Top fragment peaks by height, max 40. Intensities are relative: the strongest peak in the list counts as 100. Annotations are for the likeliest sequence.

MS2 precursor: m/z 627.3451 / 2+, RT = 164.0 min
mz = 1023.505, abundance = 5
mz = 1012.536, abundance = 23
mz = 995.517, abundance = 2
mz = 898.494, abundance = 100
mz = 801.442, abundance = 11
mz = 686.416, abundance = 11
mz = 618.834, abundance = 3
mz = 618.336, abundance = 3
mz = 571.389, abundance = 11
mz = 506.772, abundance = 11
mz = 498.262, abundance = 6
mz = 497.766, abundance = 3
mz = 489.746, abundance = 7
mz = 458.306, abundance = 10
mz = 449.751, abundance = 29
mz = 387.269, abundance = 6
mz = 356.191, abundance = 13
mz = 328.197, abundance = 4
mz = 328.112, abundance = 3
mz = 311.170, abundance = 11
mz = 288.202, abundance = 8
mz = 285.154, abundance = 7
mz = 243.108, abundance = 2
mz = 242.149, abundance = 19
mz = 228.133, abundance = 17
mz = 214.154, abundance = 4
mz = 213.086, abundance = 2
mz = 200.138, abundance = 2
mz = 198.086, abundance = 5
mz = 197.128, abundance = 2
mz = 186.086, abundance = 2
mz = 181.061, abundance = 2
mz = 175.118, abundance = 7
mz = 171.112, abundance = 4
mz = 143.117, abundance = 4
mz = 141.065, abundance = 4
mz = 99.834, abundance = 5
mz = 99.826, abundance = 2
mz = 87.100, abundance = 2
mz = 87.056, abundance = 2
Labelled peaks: immonium N 87.056 | int GI-CO 143.117 | int GI 171.112 | y1 175.118 | int IN-CO 200.138 | int PD 213.086 | a3 214.154 | int IN 228.133 | b3 242.149 | int GIN 285.154 | y2 288.202 | int PDD 328.112 | a4 328.197 | b4 356.191 | y3 387.269 | y8++ 449.751 | y4 458.306 | y9-H2O++ 497.766 | y9-NH3++ 498.262 | y9++ 506.772 | y5 571.389 | parent-H2O++ 618.336 | parent-NH3++ 618.834 | y6 686.416 | y7 801.442 | y8 898.494 | y9-NH3 995.517 | y9 1012.536
Likeliest peptide: AGINPDDLAVIR
Assignment confidence: very strong, 99%
Formula: C54H92N16O18
Bonds covered: 9 of 11
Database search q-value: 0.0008
Order not shown by the fragments: A1-I3

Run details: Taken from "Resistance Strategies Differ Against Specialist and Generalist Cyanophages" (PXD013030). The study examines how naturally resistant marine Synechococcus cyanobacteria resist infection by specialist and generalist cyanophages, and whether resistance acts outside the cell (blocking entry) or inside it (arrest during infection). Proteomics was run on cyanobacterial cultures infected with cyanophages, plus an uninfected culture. The sample: organism: Synechococcus; treatment: cyanophage infection. The digesting enzyme was trypsin. Instrument and fragmentation method: Q Exactive, HCD.